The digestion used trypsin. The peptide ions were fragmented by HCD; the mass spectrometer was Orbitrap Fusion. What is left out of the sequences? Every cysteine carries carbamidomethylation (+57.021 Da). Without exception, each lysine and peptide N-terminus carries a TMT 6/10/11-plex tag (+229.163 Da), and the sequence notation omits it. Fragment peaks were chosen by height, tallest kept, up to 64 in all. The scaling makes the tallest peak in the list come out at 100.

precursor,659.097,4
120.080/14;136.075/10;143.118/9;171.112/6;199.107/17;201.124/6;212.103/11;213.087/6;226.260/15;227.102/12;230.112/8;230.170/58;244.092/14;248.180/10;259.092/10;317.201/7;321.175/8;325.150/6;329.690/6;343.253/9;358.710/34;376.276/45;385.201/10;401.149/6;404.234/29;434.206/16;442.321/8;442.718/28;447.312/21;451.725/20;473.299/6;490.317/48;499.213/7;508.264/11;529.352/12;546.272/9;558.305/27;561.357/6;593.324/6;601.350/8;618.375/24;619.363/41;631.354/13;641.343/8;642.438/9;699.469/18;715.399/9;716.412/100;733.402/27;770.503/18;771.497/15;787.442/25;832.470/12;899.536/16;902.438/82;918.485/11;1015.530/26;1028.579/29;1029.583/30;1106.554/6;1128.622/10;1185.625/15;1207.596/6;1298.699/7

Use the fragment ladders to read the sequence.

The precursor m/z of 659.097 at charge 4+ translates to a neutral mass of 2632.359 Da.

y ladder from the C-terminus, baseline water + proton = 19.018:
y1 376.276: +357.258 = K(+229.16)
y2 490.317: +114.041 = N
y3 619.363: +129.046 = E
y4 716.412: +97.049 = P
y5 787.442: +71.030 = A
y6 918.485: +131.043 = M
y8 1106.554: +188.069 = perhaps G + M, or S + T (order unknown)
y9 1207.596: +101.042 = T
MH+ - last y ion: 1425.77 = a gap (residues unknown)

b ions in order from the N-terminus, measured from a proton (1.007):
b1 317.201: +316.194 = S with the terminal +229.16
b2 404.234: +87.033 = S
b4 558.305: +154.071 = perhaps G + P (order unknown)
b? 902.438: +344.133 = a gap (residues unknown)
b? 1015.530: +113.092 = L/I
b? 1128.622: +113.092 = L/I
b? 1185.625: +57.003 = G
b? 1298.699: +113.074 = L/I

b 1298.699 plus y 1207.596 differs from the neutral mass plus two protons by 128.08 = Q

Sequence with mass gaps: SS<154.071><344.133>LLGLQT<188.069>MAPENK. Leu and Ile weigh the same, so both are written L.

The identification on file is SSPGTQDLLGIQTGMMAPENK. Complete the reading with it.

154.071 = PG (calculated 154.074)
344.133 = TQD (calculated 344.133)
188.069 = GM (calculated 188.062)
Its calculated mass is 2632.361 Da, and the precursor gives 2632.359.

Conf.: very high
Peak identities: 143.118: internal-LG-CO, 171.112: internal-LG, 199.107: internal-PE-CO, 212.103: internal-TQ-H2O, 227.102: internal-PE, 230.112: internal-TQ, 230.170: cleaved tag, 244.092: internal-QD, 317.201: b1, 358.710: y4(2+), 376.276: y1, 404.234: b2, 473.299: a3, 490.317: y2, 499.213: internal-PGTQD, 558.305: b4, 601.350: y3-H2O, 619.363: y3, 641.343: b5-H2O, 716.412: y4, 787.442: y5, 902.438: b7, 918.485: y6, 1015.530: b8, 1106.554: y8, 1128.622: b9, 1185.625: b10, 1207.596: y9, 1298.699: b11